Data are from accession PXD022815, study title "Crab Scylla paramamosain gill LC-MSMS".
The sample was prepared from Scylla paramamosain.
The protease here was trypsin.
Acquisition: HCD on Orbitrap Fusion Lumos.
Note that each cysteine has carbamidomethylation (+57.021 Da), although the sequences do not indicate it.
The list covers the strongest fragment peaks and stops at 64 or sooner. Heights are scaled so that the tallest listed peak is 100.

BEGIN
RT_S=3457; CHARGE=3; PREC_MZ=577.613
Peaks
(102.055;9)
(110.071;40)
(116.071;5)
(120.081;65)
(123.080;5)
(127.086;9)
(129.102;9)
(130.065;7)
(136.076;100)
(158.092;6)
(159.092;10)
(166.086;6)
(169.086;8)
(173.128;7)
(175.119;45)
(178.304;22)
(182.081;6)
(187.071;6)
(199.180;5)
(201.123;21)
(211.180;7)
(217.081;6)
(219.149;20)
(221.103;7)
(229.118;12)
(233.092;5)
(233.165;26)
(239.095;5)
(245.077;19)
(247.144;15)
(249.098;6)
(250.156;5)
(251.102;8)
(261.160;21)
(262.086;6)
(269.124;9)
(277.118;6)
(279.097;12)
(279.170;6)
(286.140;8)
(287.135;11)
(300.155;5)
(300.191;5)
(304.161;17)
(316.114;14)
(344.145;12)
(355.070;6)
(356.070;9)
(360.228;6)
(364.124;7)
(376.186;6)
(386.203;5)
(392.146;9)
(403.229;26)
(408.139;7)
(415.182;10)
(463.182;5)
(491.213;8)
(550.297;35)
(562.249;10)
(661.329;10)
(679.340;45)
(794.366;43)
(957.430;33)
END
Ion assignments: 175.12 = y1 +R; 304.16 = y2 +E; 403.23 = y3 +V; 550.30 = y4 +F; 679.34 = y5 +E; 794.37 = y6 +D; 957.43 = y7 +Y; 261.16 = b2 +IF; 360.23 = b3 +V; 158.09 = y1-17; 287.14 = y2-17; 386.20 = y3-17; 661.33 = y5-18; 233.17 = a2; 187.07 = int(DA); 201.12 = int(VE-28); 217.08 = int(ED-28); 219.15 = int(FV-28); 229.12 = int(VE); 245.08 = int(ED); 247.14 = int(FV); 251.10 = int(YD-28); 277.12 = int(EF); 279.10 = int(YD); 286.14 = int(DAV); 316.11 = int(EDA); 344.15 = int(VED); 376.19 = int(FVE); 392.15 = int(DEF); 408.14 = int(YDE); 415.18 = int(VEDA); 491.21 = int(FVED); 102.06 = E immonium; 120.08 = F immonium; 136.08 = Y immonium
Proposed sequence: IFVEDAVYDEFVER (0.99)
Mods: none | Chemical formula: C80H115N17O26 | Calculated monoisotopic mass: 1729.8199 Da | Matched intensity: 74% | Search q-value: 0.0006